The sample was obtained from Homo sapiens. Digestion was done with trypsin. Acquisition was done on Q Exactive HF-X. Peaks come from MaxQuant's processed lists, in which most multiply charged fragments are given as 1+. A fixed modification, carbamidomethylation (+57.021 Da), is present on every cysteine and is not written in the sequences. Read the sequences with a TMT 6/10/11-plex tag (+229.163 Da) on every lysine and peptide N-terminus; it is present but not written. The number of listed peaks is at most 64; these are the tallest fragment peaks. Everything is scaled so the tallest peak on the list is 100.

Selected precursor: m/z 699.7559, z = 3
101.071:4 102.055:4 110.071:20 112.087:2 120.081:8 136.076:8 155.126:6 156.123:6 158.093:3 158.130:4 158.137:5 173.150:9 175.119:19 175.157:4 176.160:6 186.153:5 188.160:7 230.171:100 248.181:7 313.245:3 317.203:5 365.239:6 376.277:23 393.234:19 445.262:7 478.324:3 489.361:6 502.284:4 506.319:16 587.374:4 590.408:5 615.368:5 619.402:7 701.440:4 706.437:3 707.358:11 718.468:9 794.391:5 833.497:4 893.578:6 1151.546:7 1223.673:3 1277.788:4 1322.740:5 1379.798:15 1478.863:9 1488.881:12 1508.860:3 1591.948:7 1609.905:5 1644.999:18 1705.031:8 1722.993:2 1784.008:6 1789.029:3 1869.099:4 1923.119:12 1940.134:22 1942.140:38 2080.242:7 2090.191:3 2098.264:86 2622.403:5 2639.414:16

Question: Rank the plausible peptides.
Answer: YLISNSKDQTIK
Estimated confidence: 0.99
Other candidates: -

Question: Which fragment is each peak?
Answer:
- 101.07: imm Q
- 136.08: imm Y
- 230.17: whole tag
- 365.24: a1
- 376.28: y1
- 393.23: b1
- 478.32: a2
- 489.36: y2
- 506.32: b2
- 590.41: y3
- 619.40: b3
- 701.44: y4-NH3
- 706.44: b4
- 718.47: y4
- 833.50: y5
- 1277.79: y7
- 1379.80: b8
- 1478.86: y9
- 1591.95: y10
- 1705.03: y11

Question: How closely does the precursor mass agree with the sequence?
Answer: Theoretical m/z = 699.7556, thus error = +0.4 ppm.